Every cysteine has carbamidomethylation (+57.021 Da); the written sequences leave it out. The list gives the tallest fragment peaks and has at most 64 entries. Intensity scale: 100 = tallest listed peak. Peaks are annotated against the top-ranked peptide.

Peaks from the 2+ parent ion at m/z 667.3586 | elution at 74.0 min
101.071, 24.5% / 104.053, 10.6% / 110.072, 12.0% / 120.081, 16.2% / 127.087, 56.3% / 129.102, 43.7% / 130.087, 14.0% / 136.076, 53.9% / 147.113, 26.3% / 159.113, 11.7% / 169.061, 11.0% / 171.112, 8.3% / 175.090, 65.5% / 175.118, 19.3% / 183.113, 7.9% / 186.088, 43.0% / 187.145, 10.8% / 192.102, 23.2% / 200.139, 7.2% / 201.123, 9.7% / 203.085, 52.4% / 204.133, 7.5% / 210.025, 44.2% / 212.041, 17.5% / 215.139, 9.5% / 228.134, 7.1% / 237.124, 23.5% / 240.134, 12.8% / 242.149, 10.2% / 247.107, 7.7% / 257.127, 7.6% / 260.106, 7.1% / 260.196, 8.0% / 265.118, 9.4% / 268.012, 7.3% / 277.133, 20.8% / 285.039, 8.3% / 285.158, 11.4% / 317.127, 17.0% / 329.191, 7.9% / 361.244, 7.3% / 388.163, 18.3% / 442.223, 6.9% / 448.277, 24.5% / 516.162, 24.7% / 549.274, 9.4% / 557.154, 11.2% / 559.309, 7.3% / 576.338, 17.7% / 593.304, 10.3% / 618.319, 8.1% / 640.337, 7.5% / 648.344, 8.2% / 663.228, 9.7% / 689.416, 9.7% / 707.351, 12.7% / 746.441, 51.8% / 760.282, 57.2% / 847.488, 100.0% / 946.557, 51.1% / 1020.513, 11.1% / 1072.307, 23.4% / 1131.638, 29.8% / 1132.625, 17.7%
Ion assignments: 147.113 y1 +K | 260.196 y2 +L | 361.244 y3 +T | 448.277 y4 +S | 576.338 y5 +Q | 689.416 y6 +L | 746.441 y7 +G | 847.488 y8 +T | 946.557 y9 +V | 1131.638 y11 +GQ | 203.085 b2 +AM | 260.106 b3 +G | 388.163 b4 +Q | 129.102 y1-H2O | 130.087 y1-NH3 | 559.309 y5-NH3 | 175.090 a2 | 285.158 int. GQV | 317.127 int. MGQ | 101.071 imm(Q) | 104.053 imm(M)
Interpretation: AMGQVTGLQSTLK [confident]
Matched intensity: 46%
Backbone bonds with an ion: 11 of 12
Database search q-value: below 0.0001
From protein: Sperm-associated antigen 16 protein (DPMN_078237, A0A9D3YNF5)
Protein positions: 222-234
Stretches of unproven order: A1-M2

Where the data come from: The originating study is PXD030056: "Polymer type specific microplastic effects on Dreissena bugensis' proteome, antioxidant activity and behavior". The sample was taken from Dreissena rostriformis bugensis. Experimental condition: material: digestive gland. Proteins were proteolysed with trypsin. The mass spectrometer used for acquisition was Q Exactive HF-X.